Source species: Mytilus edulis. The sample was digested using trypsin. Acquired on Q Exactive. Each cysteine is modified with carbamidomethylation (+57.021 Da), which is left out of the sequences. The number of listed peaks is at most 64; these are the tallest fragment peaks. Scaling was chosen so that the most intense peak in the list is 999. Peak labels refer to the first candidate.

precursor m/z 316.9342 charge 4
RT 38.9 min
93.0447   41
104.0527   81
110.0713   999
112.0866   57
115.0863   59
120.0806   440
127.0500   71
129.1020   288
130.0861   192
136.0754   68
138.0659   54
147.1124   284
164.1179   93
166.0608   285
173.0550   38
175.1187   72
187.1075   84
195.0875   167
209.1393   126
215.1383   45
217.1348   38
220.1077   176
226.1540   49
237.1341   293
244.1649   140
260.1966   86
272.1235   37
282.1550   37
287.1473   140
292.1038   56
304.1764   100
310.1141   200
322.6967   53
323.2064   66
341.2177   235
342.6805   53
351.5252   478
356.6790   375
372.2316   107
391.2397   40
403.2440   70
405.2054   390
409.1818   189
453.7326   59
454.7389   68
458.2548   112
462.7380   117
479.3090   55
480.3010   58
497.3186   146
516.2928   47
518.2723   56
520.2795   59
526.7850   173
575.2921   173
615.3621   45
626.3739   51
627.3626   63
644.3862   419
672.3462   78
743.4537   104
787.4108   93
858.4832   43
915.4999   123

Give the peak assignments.
147.1124 [y1 +K] | 244.1649 [y2 +P] | 341.2177 [y3 +P] | 497.3186 [y4 +R] | 644.3862 [y5 +F] | 322.6967 [y5^2] | 743.4537 [y6 +V] | 372.2316 [y6^2] | 858.4832 [y7 +D] | 915.4999 [y8 +G] | 458.2548 [y8^2] | 526.7850 [y9^2 +H] | 351.5252 [y9^3] | 129.1020 [y1-18] | 130.0861 [y1-17] | 226.1540 [y2-18] | 323.2064 [y3-18] | 479.3090 [y4-18] | 627.3626 [y5-17] | 518.2723 [y9-17^2] | 173.0550 [GD internal] | 195.0875 [HG internal] | 209.1393 [VH-28 internal] | 237.1341 [VH internal] | 272.1235 [GDV internal] | 304.1764 [FR internal] | 310.1141 [HGD internal] | 403.2440 [VFR internal] | 409.1818 [VHGD internal] | 110.0713 [immonium H] | 112.0866 [immonium R-17] | 120.0806 [immonium F]

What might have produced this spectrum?
LVHGDVFRPPK
P(correct): 99%
Next best: n/a

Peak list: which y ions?
y1, y2, y3, y4, y5, y6, y7, y8 and y9.

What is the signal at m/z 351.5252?
The peak at m/z 351.5252 is y9^3: the last 9 residues (HGDVFRPPK), charge 3+.

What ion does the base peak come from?
The peak at m/z 110.0713 is immonium H: the immonium ion of histidine.

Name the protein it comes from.
Transmembrane 9 superfamily member (MEDL_4754, A0A8S3Q2D0), residues 91 to 101.